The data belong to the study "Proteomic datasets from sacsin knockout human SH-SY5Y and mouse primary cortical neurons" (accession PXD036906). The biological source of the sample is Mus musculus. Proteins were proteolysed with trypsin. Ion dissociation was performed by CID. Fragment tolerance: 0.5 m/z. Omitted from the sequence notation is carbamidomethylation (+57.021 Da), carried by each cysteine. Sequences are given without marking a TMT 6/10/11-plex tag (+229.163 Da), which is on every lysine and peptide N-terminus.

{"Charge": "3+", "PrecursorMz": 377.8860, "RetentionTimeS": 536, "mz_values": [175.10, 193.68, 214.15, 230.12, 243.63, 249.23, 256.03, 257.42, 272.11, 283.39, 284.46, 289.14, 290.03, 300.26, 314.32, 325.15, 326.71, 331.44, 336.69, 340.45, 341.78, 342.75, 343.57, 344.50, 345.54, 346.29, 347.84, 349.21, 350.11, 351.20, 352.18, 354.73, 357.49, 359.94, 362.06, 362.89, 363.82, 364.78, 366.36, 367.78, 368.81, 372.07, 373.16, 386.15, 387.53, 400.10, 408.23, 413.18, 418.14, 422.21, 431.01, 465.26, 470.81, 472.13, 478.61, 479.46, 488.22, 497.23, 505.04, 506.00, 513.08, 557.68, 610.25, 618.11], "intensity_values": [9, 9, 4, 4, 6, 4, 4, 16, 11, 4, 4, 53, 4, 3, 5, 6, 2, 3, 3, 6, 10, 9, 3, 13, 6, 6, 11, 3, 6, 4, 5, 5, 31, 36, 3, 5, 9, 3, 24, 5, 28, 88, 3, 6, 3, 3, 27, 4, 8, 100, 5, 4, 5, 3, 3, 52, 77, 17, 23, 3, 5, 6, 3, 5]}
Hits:
- RQLSENR 99%
Modifications: only the fixed ones; Elemental formula: C43[13C]4H83N16[15N]O15; Monoisotopic mass: 1130.6359 Da; Precursor error: +0.2 ppm; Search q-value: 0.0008; From protein: Pericentriolar material 1 protein (Pcm1, Q9R0L6); Protein positions: 132-138; Species: Mus musculus; Neutral mass: 1130.636 Da; Order not fixed by the main ion series: Q2-L3
Fragment annotation:
y1	175.10
b1^2	193.68
y2-NH3	272.11
y2	289.14
b4^2	357.49
prec-H2O^3	372.07
b1	386.15
y3	418.14
b5^2	422.21
b6^2	479.46
b2-NH3	497.23
y4	505.04
y4 M+1	506.00